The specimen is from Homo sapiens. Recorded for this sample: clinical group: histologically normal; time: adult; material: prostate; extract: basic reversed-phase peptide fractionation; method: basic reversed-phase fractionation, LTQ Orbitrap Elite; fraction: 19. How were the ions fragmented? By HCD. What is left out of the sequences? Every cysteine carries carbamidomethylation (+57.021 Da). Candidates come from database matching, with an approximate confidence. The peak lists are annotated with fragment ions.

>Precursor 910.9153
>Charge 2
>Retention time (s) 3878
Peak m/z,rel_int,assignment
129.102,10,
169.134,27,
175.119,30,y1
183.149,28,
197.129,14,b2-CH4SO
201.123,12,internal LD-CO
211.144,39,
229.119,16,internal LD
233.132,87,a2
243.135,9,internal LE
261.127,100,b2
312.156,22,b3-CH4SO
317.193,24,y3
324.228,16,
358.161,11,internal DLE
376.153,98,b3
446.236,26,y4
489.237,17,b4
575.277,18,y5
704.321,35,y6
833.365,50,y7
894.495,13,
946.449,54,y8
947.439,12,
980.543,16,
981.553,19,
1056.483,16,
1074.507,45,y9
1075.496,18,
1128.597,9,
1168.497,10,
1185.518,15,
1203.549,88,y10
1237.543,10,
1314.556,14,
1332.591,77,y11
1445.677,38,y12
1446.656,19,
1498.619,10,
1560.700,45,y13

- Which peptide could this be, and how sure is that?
  M(+15.99)LDLEEQLEEEEAAR - 99%

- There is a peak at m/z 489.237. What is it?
  m/z 489.237, ion b4, the first 4 residues (MLDL), charge 1+.

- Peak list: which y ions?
  y1, y3, y4, y5, y6, y7, y8, y9, y10, y11, y12 and y13.